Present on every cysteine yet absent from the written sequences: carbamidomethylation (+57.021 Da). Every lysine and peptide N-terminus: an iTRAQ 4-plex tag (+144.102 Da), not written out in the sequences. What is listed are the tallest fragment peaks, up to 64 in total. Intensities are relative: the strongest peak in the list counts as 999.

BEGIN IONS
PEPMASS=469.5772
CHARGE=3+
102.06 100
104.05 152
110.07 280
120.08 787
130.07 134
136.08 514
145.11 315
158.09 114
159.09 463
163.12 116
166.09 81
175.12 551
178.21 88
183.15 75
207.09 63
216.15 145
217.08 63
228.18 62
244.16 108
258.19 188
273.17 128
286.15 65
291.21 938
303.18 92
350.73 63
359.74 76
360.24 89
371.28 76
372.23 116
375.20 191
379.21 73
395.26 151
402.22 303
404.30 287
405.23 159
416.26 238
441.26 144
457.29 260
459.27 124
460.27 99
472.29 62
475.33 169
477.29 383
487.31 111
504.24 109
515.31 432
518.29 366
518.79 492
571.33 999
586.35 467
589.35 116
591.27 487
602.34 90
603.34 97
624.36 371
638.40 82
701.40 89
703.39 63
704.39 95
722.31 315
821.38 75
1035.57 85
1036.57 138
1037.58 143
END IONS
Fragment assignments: 102.06 Imm-E; 104.05 Imm-M; 145.11 whole tag; 158.09 y1-NH3; 159.09 Imm-W; 175.12 y1; 216.15 b1; 286.15 y2-H2O; 375.20 y3; 402.22 b2; 487.31 a3; 504.24 y4; 515.31 b3; 586.35 b4; 591.27 y5; 722.31 y6; 821.38 y7
Assignment: AWIAVMSEAER
Est. probability: 0.99
Mods: only the fixed ones | Share of listed intensity explained: 32% | Bonds covered: 9 of 10 | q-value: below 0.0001 | Protein's organism: Mus musculus | Observed mass: 1405.710 Da

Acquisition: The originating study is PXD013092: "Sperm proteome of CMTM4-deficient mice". Taxon: Mus musculus. Conditions of this sample: material: sperm; itraq mix: Cmtm4 knockout and wild type. Proteins were cut into peptides with trypsin. The instrument was Q Exactive.